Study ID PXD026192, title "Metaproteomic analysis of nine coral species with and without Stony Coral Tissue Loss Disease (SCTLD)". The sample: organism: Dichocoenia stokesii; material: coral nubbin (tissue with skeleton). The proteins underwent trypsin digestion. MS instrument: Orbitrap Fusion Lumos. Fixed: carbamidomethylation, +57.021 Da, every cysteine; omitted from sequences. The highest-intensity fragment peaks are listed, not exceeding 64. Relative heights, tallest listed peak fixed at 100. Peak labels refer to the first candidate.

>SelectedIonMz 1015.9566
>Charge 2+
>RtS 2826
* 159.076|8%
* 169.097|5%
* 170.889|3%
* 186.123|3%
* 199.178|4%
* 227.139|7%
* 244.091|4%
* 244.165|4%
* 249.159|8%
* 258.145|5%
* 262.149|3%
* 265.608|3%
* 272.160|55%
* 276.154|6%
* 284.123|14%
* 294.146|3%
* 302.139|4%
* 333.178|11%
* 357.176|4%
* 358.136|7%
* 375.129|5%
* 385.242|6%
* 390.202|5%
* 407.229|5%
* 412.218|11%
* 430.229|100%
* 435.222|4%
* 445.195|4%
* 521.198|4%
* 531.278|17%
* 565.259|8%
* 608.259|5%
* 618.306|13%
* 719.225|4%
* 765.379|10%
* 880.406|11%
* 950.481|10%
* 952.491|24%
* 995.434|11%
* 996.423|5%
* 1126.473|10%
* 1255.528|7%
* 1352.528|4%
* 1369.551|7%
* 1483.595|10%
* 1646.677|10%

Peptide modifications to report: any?
No modifications to list.

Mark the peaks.
m/z 276.15: y2
m/z 333.18: y3
m/z 430.23: y4
m/z 531.28: y5
m/z 618.31: y6
m/z 765.38: y7
m/z 880.41: y8
m/z 995.43: y9
m/z 1126.47: y10
m/z 1255.53: y11
m/z 1369.55: y12
m/z 1483.60: y13
m/z 1646.68: y14
m/z 159.08: b2
m/z 272.16: b3
m/z 385.24: b4
m/z 258.15: y2-H2O
m/z 412.22: y4-H2O
m/z 1352.53: y12-NH3
m/z 244.17: a3
m/z 244.09: internal NE
m/z 284.12: internal PGE
m/z 358.14: internal NNE
m/z 521.20: internal YNNE

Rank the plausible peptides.
TGIIYNNEMDDFSTPGEK, probability 0.99